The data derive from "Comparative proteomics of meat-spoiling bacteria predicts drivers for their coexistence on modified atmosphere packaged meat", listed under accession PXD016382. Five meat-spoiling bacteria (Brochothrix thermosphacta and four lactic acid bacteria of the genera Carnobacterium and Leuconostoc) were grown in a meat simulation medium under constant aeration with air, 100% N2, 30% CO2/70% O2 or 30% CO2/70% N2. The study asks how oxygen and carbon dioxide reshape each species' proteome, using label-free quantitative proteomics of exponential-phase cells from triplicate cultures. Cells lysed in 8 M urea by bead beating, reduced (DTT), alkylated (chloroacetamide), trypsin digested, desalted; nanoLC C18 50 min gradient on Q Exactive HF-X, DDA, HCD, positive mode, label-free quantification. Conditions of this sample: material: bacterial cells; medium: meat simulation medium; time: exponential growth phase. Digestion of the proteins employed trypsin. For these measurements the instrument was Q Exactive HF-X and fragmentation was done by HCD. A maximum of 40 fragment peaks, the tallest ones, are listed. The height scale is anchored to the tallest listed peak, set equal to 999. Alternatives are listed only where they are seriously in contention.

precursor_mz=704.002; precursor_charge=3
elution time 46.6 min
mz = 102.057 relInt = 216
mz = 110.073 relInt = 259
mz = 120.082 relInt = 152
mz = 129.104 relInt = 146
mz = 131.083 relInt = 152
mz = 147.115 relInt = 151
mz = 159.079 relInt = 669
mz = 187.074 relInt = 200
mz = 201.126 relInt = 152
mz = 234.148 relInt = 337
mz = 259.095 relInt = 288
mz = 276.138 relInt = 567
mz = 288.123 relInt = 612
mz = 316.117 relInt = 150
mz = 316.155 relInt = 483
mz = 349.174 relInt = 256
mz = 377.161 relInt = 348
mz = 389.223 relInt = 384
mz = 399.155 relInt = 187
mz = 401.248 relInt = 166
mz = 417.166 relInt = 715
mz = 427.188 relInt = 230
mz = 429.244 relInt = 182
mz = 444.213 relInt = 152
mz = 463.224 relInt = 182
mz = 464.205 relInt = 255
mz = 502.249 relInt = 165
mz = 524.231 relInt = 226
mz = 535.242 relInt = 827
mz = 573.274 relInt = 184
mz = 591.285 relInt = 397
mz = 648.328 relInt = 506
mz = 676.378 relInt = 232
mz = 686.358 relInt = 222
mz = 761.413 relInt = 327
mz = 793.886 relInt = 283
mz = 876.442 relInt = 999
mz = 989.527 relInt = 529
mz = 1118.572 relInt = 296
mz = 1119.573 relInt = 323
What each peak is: 147.115 = y(1) +K; 793.886 = y(13)^2+; 377.161 = b(3) +[Gln->pyro-Glu]-QQH; 524.231 = b(4) +F; 110.073 = imm H; 120.082 = imm F
Candidate: [Gln->pyro-Glu]-QQHFPNLDTIHNYEQDK
Confidence in the match: toss-up
Neutral mass: 2108.984 Da